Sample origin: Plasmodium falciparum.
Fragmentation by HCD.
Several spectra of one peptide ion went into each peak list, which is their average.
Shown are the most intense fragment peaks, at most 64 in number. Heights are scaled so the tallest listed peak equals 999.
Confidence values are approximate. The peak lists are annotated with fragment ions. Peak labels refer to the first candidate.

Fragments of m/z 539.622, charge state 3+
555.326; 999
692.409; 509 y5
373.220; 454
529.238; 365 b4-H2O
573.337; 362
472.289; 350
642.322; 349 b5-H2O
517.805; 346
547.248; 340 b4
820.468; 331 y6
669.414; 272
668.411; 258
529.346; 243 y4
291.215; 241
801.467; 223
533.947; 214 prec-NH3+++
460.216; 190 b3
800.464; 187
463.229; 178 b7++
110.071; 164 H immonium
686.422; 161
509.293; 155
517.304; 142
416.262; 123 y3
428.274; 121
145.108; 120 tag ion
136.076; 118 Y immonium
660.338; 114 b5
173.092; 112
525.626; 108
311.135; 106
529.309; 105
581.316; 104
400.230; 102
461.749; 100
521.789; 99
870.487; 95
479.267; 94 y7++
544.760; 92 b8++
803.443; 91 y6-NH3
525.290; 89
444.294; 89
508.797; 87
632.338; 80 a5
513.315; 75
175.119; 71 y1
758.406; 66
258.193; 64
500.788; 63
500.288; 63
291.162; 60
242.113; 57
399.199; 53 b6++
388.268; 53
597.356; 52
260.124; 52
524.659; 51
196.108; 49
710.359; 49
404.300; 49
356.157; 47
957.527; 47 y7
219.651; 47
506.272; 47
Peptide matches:
- (itraq4)-DAESIHQYLLQR, probability 0.99
Theoretical neutral mass: 1615.8440 Da | Intensity explained: 38% | Bonds covered: 8 of 11